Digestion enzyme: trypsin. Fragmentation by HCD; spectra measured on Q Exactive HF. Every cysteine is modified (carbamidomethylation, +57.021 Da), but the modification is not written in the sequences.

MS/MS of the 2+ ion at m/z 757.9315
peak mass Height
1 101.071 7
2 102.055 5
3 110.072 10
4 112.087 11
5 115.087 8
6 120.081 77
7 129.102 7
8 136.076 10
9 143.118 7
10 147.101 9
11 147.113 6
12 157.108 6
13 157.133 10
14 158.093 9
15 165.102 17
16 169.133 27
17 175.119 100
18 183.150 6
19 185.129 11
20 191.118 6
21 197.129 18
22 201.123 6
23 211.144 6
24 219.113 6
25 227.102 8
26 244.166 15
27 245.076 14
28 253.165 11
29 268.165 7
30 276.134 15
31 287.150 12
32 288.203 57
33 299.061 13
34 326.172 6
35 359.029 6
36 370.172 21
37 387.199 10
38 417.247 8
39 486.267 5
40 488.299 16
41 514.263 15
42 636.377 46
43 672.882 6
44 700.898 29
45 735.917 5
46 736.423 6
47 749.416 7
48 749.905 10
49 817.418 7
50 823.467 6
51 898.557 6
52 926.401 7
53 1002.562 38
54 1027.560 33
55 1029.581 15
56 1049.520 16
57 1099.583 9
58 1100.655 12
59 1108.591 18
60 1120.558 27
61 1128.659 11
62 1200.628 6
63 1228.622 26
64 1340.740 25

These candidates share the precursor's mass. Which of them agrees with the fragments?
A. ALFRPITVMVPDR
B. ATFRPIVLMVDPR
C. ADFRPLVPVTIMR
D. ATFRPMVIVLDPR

Answer: A (ALFRPITVMVPDR). Match counts for b and y ions: 11 for A, 7 for B, 2 for C and 4 for D.

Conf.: 99%
Peak assignments:
112.087,Imm-R-NH3
120.081,Imm-F
157.108,y1-H2O
157.133,a2
158.093,y1-NH3
175.119,y1
185.129,b2
370.172,y3-NH3
387.199,y3
486.267,y4
488.299,b4
749.416,parent-NH3++
817.418,y7
898.557,b8
1027.560,y9
1029.581,b9
1128.659,b10
1340.740,b12
Likely also present: DELRPIVFEEIR, 2+, precursor 758.41. Ions: b2 245.076, y2 288.203, y3 417.247, b4 514.263, b7 823.467, y8 1002.562, b9 1099.583, b10 1228.622